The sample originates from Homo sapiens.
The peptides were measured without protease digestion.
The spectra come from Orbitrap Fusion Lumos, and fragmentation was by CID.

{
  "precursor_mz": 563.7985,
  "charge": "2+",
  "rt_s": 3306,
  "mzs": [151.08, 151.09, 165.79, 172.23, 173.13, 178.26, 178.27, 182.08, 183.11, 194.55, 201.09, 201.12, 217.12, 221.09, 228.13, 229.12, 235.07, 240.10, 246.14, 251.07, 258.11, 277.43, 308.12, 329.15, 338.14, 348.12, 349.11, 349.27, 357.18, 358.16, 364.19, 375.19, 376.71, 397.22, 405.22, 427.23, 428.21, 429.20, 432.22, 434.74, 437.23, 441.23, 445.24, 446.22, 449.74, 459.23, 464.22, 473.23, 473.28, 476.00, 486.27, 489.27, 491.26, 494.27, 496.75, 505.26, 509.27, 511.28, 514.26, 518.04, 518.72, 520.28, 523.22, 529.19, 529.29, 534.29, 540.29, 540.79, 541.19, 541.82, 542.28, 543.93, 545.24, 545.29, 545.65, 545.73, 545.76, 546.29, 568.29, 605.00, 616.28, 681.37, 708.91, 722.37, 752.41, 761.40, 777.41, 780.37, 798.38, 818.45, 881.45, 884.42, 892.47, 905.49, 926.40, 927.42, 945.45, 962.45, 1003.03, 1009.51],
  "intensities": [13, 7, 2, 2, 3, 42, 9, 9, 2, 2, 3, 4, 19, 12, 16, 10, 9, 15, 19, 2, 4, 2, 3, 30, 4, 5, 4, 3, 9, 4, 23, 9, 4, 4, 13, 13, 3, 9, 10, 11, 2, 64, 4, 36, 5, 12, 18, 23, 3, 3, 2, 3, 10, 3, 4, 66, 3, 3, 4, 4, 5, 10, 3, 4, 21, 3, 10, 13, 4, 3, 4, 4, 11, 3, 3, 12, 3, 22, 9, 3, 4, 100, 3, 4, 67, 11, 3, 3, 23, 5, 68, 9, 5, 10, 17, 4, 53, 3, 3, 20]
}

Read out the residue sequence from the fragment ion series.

The precursor ion (m/z 563.7985, charge 2+) has a neutral mass of 1125.582 Da.

Stepping through the y ions from the C-terminus, beginning from water plus a proton (19.018):
y2 246.14: +227.12 = a gap that fits A + R, or L/I + N, or Q + V (order open)
y3 375.19: +129.05 = E
y4 446.22: +71.03 = A
y6 722.37: +276.15 = a gap that fits L/I + Y (order open)
From the end of the y ladder to the whole peptide (MH+): 404.22 = a stretch of undetermined residues

b ions in order from the N-terminus, measured from a proton (1.007):
b? 405.22: +404.21 = a stretch of undetermined residues
b? 568.29: +163.07 = Y
b? 681.37: +113.08 = L/I
b? 752.41: +71.04 = A
b? 881.45: +129.04 = E
b? 1009.51: +128.06 = Q
Final b -> MH+ less water: 99.07 = V

The steps fix <404.21>YLAEQV, where a mass stands for residues that they leave open. L is written for L/I.

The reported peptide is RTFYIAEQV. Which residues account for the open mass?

404.21 Da is RTF, whose residues add up to 404.217.
The whole peptide comes to 1125.582 Da, against 1125.582 measured.

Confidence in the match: 0.99
Explained peaks: 246.14: y2; 375.19: y3; 446.22: y4; 722.37: y6; 405.22: b3; 568.29: b4; 681.37: b5; 752.41: b6; 376.71: b6^2; 881.45: b7; 441.23: b7^2; 1009.51: b8; 505.26: b8^2; 228.13: y2-H2O; 229.12: y2-NH3; 357.18: y3-H2O; 358.16: y3-NH3; 428.21: y4-H2O; 429.20: y4-NH3; 542.28: y5-NH3; 432.22: b7-H2O^2; 496.75: b8-NH3^2; 540.29: a4; 201.09: int(AE); 240.10: int(EQ-H2O); 258.11: int(EQ); 329.15: int(AEQ)